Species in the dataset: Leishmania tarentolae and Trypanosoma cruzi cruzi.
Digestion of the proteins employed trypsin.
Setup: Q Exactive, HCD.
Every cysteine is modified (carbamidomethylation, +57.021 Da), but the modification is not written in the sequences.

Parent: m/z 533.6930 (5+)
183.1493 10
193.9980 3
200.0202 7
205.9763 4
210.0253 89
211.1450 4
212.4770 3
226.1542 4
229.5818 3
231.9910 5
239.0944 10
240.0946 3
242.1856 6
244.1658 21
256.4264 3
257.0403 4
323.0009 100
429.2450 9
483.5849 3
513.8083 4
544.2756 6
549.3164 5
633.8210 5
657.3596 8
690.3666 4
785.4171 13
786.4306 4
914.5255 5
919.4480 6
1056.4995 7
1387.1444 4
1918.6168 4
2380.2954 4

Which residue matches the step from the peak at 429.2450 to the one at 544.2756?
A difference of 115.0306 is observed; it matches aspartate (D), residue mass 115.0269.

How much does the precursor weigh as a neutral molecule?
In daltons, 2663.429, from (m/z − 1.00728) × 5.

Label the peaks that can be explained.
226.15 (y2-H2O) | 244.17 (y2) | 429.25 (y4) | 513.81 (y9^2) | 544.28 (y5) | 549.32 (y10^2) | 633.82 (b10^2) | 657.36 (y6) | 690.37 (b11^2) | 785.42 (y7) | 919.45 (b7) | 1056.50 (b8)

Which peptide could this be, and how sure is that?
VMRFEQQHPLLSTALKQLDGQPK
P(correct): 99%
Runners-up: n/a

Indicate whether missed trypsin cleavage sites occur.
missed=2; after R3 and K16.

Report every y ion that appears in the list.
y2, y4, y5, y6, y7, y9 and y10.

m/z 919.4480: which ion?
For m/z 919.4480, the assignment is b7: the first 7 residues (VMRFEQQ), charge 1+.